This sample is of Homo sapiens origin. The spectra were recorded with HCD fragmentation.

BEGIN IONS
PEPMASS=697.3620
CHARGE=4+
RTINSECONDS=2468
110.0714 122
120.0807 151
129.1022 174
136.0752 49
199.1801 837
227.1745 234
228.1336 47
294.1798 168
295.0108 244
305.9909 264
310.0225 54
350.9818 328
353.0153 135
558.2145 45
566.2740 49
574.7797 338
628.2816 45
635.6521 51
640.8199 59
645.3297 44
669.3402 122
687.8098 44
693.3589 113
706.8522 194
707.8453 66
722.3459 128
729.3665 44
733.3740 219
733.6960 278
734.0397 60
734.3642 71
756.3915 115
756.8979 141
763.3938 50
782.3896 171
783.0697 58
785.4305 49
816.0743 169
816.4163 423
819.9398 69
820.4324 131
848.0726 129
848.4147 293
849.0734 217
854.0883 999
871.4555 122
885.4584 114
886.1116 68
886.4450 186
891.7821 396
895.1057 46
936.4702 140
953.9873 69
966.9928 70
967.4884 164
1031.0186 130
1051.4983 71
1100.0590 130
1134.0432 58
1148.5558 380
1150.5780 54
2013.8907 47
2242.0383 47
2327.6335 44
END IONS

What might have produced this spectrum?
- IINTFHQYSVKLGHPDTLNQGEFK	near certain

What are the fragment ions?
110.0714 -> immonium H, 120.0807 -> immonium F, 129.1022 -> y1-H2O, 136.0752 -> immonium Y, 199.1801 -> a2, 227.1745 -> b2, 228.1336 -> int(IN), 294.1798 -> y2, 566.2740 -> y10-NH3²⁺, 574.7797 -> y10²⁺, 640.8199 -> y22⁴⁺, 722.3459 -> y6, 733.3740 -> y19³⁺, 782.3896 -> y20³⁺, 816.0743 -> y21³⁺, 816.4163 -> y21³⁺ isotope, 819.9398 -> b14²⁺, 854.0883 -> y22³⁺, 885.4584 -> y16²⁺, 891.7821 -> y23³⁺, 936.4702 -> y8, 966.9928 -> y17²⁺, 967.4884 -> b17-H2O²⁺, 1031.0186 -> y18²⁺, 1051.4983 -> y9, 1148.5558 -> y10